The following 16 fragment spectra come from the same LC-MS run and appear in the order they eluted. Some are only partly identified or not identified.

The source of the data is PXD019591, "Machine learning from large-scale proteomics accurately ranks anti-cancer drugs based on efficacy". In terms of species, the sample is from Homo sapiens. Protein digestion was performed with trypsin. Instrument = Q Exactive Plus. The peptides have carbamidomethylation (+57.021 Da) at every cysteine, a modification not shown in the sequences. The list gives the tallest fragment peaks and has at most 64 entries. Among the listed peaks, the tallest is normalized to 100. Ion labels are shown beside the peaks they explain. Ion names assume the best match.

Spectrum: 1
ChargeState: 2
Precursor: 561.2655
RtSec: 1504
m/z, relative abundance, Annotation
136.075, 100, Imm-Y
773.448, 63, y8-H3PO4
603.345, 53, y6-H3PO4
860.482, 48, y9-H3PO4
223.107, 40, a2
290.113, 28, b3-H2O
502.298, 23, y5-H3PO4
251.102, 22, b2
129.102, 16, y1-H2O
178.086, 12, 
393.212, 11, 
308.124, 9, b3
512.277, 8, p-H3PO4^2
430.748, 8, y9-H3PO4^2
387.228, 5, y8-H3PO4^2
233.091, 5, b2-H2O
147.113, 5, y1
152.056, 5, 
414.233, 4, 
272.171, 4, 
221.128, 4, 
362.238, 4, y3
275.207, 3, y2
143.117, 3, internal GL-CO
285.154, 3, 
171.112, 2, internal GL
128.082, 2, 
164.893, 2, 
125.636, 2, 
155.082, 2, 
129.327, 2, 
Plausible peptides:
- YSGLTAS(ph)SKK | 90%
Modifications: phosphorylation on S7
Calculated monoisotopic mass: 1120.5166 Da
Bonds covered: 5 of 9

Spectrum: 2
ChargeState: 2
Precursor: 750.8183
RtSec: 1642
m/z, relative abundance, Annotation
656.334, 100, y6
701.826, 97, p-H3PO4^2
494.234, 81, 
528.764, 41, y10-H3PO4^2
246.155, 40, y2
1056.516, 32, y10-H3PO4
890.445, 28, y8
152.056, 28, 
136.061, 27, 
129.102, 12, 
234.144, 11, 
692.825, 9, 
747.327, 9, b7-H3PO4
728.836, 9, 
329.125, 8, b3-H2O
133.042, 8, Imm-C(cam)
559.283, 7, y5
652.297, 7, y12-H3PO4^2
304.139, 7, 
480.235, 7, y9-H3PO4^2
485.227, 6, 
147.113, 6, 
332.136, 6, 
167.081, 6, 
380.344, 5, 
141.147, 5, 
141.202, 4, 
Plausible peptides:
- VSCPS(ph)PHPSPEAR | 99%
Modifications: phosphorylation on S5
Calculated monoisotopic mass: 1499.6228 Da
Bonds covered: 4 of 12

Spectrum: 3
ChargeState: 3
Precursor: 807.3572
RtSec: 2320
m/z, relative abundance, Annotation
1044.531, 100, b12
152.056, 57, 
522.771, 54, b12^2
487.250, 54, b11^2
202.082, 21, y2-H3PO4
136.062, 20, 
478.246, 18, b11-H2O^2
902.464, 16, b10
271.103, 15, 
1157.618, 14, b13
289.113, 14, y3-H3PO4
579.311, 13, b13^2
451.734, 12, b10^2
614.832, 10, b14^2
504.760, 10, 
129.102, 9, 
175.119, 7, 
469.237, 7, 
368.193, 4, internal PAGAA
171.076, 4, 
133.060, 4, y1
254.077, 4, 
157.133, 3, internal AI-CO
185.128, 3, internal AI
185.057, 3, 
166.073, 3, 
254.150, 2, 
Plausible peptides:
- KSVSTSSPAGAAIASTSGASNNSSS(ph)N | 60%
- KSVSTSSPAGAAIASTSGASNNSS(ph)SN | 10%
- KSVSTSSPAGAAIASTSGAS(ph)NNSSSN | 5%
- KSVSTSSPAGAAIASTS(ph)GASNNSSSN | 5%
The doubt is over which residue is modified.

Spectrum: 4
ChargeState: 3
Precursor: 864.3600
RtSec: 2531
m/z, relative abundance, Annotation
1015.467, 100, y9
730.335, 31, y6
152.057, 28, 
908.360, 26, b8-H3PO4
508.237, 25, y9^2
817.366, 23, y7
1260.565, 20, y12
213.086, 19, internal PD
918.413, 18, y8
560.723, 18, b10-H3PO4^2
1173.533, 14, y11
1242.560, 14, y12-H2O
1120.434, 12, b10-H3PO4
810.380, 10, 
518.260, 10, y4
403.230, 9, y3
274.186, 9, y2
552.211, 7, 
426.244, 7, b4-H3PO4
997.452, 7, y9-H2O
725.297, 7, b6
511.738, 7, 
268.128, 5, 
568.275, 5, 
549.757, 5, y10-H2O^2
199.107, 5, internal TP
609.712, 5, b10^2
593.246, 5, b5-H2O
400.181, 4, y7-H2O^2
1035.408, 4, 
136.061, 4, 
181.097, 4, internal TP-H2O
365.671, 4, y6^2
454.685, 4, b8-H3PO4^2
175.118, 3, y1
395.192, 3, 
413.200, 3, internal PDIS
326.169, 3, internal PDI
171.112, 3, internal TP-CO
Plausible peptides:
- SRS(ph)LSNS(ph)NPDISGTPTSPDDEVR | 45%
- S(ph)RSLSNS(ph)NPDISGTPTSPDDEVR | 15%
- SRS(ph)LS(ph)NSNPDISGTPTSPDDEVR | 15%
- S(ph)RSLS(ph)NSNPDISGTPTSPDDEVR | 10%
The doubt is over which residue is modified.

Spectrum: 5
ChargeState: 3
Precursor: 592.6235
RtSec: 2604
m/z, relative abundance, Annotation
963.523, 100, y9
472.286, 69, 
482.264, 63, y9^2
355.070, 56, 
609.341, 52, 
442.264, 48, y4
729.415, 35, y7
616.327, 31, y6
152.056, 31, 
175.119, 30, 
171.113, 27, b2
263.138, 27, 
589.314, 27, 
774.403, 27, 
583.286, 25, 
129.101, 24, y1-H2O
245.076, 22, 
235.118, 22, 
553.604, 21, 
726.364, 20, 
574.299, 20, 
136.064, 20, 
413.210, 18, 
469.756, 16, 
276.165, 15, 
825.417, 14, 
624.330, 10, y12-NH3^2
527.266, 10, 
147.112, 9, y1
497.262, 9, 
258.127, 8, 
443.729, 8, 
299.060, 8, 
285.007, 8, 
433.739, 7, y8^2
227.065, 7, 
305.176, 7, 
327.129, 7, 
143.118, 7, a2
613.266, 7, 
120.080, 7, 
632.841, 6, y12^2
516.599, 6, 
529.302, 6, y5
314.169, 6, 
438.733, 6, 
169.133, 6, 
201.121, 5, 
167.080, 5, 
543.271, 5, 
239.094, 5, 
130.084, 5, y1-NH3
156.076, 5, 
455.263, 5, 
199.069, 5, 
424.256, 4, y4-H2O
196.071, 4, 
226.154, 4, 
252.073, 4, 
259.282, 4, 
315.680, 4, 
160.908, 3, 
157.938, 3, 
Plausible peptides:
- LGSS(ph)STSIPHLSSPPTK | 35%
- LGS(ph)SSTSIPHLSSPPTK | 35%
- LGSSS(ph)TSIPHLSSPPTK | 30%
The doubt is over which residue is modified.

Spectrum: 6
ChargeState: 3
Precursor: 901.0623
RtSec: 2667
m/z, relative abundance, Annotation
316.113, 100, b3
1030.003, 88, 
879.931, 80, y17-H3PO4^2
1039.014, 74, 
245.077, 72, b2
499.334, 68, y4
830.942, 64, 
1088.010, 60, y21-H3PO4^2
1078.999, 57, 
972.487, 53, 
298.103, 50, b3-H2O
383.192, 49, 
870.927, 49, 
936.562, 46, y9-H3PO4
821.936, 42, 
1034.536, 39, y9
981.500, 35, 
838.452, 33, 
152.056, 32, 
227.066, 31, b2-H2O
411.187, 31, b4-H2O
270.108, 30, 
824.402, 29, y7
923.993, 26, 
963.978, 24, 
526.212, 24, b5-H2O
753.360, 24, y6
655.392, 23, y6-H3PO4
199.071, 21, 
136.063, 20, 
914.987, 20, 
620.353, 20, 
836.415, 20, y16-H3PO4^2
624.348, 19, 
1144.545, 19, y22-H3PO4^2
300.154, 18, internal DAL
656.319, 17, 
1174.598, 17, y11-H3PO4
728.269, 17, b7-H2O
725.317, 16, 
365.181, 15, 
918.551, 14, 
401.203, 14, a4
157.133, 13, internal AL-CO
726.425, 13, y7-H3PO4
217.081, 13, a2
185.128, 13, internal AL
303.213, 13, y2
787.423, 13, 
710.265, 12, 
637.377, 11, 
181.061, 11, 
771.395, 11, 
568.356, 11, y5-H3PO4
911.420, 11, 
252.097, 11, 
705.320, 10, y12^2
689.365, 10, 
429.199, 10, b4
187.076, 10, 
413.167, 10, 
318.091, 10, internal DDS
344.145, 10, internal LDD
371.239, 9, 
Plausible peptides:
- EDALDDSVSSSSVHAS(ph)PLASS(ph)PVRK | 95%
Modifications: phosphorylation on S16 and phosphorylation on S21
Calculated monoisotopic mass: 2700.1681 Da
Bonds covered: 9 of 24

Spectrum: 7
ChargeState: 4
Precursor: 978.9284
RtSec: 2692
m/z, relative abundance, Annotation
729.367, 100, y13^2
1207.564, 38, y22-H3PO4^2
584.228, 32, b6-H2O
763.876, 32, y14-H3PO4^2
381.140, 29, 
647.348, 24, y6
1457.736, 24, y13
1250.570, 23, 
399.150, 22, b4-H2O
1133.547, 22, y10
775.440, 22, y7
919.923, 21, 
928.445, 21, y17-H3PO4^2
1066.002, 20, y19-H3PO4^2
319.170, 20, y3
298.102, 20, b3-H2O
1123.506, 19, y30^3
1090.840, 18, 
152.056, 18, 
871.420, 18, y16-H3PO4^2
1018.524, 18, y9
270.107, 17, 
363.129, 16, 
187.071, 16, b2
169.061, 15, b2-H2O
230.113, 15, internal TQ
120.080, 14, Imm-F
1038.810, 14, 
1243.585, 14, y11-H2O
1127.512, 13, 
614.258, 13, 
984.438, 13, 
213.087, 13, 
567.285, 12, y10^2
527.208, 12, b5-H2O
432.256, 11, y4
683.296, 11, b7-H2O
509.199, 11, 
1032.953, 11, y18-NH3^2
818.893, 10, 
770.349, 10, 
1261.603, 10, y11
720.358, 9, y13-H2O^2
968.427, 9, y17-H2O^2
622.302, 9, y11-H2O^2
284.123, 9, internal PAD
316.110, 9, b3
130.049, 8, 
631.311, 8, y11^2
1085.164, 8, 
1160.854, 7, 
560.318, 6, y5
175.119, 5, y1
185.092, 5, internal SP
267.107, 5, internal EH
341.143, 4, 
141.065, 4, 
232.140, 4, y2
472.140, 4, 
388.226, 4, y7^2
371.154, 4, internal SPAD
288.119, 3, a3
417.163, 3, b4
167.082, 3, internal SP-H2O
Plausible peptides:
- EGETQGVAFEHESPADFQNSQS(ph)PVQDQDKSQLSGR | 85%
- EGETQGVAFEHESPADFQNS(ph)QSPVQDQDKSQLSGR | 15%
The doubt is over which residue is modified.
Modifications: phosphorylation on S22
Calculated monoisotopic mass: 3911.6872 Da
Bonds covered: 15 of 34

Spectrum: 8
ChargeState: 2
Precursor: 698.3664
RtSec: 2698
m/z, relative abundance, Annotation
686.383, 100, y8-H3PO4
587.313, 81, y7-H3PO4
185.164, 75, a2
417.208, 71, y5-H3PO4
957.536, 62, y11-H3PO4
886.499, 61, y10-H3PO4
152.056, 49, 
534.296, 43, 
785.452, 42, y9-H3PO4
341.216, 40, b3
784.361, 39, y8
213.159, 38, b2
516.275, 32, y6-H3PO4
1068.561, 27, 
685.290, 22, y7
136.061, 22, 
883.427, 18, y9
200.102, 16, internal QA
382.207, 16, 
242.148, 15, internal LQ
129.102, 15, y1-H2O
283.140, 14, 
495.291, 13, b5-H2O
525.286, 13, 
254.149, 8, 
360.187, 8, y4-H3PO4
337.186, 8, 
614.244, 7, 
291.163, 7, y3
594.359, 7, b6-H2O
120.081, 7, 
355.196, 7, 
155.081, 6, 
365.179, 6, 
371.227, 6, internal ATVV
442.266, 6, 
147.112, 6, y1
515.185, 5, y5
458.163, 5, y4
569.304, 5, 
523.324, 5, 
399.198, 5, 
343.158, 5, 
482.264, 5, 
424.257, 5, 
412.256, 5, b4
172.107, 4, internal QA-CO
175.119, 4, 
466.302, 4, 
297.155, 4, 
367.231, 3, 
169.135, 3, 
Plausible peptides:
- VLQATVVAVGS(ph)GSK | 70%
- VLQATVVAVGSGS(ph)K | 30%
The doubt is over which residue is modified.

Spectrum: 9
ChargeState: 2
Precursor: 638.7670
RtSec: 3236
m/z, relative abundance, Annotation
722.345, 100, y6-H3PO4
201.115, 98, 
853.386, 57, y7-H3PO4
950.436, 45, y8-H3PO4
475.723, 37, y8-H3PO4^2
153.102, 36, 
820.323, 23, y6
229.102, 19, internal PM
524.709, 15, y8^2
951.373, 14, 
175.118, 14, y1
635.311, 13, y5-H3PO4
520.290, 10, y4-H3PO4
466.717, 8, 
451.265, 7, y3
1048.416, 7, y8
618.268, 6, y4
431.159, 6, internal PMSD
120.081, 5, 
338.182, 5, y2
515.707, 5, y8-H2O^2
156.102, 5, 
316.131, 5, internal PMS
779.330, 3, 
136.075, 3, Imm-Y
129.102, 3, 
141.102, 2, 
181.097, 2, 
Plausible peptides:
- DIPMSDS(ph)LYR | 99%
Modifications: phosphorylation on S7
Calculated monoisotopic mass: 1275.5207 Da
Bonds covered: 6 of 9
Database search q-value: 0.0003

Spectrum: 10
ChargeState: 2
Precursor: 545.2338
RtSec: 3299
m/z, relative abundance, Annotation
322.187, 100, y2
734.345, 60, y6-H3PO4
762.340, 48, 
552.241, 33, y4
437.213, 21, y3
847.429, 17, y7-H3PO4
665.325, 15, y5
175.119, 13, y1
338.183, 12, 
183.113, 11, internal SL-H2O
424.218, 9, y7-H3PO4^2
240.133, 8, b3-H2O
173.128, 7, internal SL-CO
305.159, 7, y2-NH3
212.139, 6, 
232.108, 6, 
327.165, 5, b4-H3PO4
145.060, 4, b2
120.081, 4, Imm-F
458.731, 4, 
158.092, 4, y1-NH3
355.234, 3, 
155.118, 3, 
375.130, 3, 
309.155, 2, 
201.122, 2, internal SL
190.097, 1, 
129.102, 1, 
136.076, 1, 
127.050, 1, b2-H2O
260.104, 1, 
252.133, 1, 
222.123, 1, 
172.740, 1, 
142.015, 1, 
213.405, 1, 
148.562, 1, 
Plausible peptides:
- GSLS(ph)LDDFR | 99%
Modifications: phosphorylation on S4
Calculated monoisotopic mass: 1088.4540 Da
Bonds covered: 6 of 8
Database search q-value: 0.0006

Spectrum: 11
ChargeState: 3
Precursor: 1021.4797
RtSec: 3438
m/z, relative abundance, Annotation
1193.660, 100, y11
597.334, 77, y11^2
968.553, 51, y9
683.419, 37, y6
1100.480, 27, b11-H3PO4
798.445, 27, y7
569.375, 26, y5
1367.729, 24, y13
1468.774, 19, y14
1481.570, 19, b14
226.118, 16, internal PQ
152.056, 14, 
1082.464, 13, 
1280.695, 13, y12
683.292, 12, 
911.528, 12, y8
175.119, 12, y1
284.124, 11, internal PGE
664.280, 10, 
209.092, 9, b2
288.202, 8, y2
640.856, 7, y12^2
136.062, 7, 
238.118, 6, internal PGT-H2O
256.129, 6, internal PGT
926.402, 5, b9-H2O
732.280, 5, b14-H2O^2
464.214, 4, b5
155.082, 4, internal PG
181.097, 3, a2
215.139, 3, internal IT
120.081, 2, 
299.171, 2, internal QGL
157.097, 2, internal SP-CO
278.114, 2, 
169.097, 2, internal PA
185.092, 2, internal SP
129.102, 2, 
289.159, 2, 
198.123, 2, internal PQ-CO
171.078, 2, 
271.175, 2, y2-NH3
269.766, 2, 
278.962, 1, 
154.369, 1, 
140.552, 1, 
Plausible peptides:
- (pyro)-QPPGTQQSHSS(ph)PGEITSSPQGLDNPALLR | 45%
- (pyro)-QPPGTQQS(ph)HSSPGEITSSPQGLDNPALLR | 35%
- (pyro)-QPPGTQQSHS(ph)SPGEITSSPQGLDNPALLR | 15%
The doubt is over which residue is modified.

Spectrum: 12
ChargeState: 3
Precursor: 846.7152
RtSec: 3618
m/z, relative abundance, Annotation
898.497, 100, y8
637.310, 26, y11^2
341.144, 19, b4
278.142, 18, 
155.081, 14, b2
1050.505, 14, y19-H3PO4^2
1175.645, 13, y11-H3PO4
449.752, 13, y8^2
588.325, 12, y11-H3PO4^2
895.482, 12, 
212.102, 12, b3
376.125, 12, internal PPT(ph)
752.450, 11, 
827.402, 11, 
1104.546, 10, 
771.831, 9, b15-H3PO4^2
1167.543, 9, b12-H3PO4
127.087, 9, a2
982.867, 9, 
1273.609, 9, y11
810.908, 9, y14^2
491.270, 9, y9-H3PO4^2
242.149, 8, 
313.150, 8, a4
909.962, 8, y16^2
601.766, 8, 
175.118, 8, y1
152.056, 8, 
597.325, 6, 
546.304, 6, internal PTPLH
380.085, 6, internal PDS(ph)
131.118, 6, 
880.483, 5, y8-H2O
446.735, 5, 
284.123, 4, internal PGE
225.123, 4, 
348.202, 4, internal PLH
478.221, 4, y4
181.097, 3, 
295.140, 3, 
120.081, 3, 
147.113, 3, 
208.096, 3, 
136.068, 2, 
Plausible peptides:
- GPGEPDS(ph)PTPLHPPT(ph)PPILSTDR | 85%
Modifications: phosphorylation on S7 and phosphorylation on T15
Calculated monoisotopic mass: 2537.1241 Da
Bonds covered: 9 of 22
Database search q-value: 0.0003

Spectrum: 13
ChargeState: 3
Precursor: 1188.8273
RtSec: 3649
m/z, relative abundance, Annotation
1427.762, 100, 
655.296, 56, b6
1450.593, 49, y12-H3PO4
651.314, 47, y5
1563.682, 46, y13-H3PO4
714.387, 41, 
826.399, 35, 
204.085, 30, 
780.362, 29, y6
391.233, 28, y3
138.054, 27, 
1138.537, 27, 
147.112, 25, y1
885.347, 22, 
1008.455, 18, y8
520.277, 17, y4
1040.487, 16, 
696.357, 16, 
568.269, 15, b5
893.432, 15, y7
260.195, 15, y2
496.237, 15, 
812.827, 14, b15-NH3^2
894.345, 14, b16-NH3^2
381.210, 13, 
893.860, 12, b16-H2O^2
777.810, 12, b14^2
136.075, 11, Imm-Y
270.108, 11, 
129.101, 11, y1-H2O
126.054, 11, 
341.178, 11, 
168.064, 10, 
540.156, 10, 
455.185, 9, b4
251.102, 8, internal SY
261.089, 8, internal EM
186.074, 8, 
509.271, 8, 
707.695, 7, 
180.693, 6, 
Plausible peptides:
- STEHLSPNDNENDTSYVIES(ph)DEDLEMEMLK | 90%
Modifications: phosphorylation on S20
Calculated monoisotopic mass: 3563.4481 Da
Bonds covered: 12 of 29

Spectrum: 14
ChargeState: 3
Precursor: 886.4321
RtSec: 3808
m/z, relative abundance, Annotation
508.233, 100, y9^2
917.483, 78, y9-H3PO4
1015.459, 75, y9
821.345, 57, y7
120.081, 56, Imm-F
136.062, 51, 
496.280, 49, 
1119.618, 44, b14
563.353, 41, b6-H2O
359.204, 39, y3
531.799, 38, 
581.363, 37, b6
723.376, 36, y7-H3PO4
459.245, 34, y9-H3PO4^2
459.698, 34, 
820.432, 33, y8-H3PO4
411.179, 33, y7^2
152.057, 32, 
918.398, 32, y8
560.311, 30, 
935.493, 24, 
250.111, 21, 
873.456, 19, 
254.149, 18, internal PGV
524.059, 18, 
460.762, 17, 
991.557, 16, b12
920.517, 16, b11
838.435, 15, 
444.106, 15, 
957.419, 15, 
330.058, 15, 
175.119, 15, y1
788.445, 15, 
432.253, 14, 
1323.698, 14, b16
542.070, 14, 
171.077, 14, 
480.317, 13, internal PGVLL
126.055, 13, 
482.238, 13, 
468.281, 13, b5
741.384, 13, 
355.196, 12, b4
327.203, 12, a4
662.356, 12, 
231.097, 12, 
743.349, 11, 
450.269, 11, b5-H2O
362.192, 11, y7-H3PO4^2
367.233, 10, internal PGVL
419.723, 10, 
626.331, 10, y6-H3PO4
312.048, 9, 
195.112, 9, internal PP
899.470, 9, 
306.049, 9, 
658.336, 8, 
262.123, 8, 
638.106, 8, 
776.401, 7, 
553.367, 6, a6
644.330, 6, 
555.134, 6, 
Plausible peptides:
- TPGVLLPGAGGAAGFGMTSPPPPTS(ph)PSR | 80%
- TPGVLLPGAGGAAGFGMTSPPPPT(ph)SPSR | 10%
The doubt is over which residue is modified.

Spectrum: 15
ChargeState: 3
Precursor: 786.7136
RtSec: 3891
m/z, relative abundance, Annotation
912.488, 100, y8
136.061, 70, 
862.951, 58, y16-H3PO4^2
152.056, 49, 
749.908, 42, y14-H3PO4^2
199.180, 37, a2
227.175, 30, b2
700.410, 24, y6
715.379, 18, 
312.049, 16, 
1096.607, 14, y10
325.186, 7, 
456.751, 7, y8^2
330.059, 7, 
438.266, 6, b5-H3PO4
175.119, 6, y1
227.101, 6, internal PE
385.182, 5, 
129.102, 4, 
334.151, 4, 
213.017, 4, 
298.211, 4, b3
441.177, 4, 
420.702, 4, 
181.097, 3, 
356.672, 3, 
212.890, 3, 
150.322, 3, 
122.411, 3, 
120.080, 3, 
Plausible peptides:
- LLAGT(ph)PEPS(ph)VHALPDALNNLR | 90%
Modifications: phosphorylation on T5 and phosphorylation on S9
Calculated monoisotopic mass: 2357.1182 Da
Bonds covered: 6 of 20
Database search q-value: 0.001

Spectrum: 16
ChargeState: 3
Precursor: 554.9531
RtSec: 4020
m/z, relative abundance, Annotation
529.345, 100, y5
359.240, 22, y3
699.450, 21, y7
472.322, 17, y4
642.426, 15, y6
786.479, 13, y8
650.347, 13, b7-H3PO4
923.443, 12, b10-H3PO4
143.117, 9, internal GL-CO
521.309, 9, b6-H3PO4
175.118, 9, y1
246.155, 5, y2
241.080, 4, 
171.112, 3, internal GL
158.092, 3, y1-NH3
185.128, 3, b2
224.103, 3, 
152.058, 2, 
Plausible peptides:
- ALS(ph)PGLEESGLGLLAR | 99%
Modifications: phosphorylation on S3
Calculated monoisotopic mass: 1661.8390 Da
Bonds covered: 9 of 15
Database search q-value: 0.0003